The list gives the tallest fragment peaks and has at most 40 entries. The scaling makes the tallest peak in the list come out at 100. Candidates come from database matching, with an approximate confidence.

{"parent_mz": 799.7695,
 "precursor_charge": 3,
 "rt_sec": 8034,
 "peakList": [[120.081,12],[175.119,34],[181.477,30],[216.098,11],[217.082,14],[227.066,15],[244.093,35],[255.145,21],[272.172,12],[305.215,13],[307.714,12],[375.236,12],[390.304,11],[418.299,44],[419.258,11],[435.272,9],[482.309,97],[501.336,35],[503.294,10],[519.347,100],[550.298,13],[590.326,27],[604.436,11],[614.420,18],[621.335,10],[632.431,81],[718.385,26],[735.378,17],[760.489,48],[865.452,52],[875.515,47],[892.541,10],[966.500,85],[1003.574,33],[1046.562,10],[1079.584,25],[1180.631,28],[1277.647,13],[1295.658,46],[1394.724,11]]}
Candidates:
1) (tmtpro)-LTLQDQVDTLTFQSQSLR, firm, 99%
Elemental formula: C98[13C]7H174N26[15N]2O35; Precursor error: -0.2 ppm; Intensity explained: 77%; Cleavages seen: 16 of 17; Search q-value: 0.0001; From protein: Microtubule-associated tumor suppressor candidate 2 homolog (Mtus2, Q3UHD3); Taxon: Mus musculus; Observed mass: 2396.287 Da
Fragment assignments: 120.081 = immonium F, 175.119 = y1+, 216.098 = internal QS, 217.082 = internal DT, 244.093 = internal QD, 305.215 = intact tag, 375.236 = y3+, 390.304 = a1+, 418.299 = b1+, 501.336 = b2-H2O+, 503.294 = y4+, 519.347 = b2+, 590.326 = y5+, 604.436 = a3+, 614.420 = b3-H2O+, 632.431 = b3+, 718.385 = y6+, 760.489 = b4+, 865.452 = y7+, 875.515 = b5+, 966.500 = y8+, 1003.574 = b6+, 1079.584 = y9+, 1180.631 = y10+, 1277.647 = y11-H2O+, 1295.658 = y11+, 1394.724 = y12+

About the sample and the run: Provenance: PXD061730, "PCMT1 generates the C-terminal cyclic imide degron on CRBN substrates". Species in the dataset: Homo sapiens and Mus musculus. Sample conditions: run type: fraction series; material: hippocampus; tmt channels: wild type and Crbn knockout mice (4 each); fraction: 14. enzyme=trypsin. Spectra were recorded on Orbitrap Eclipse using HCD fragmentation.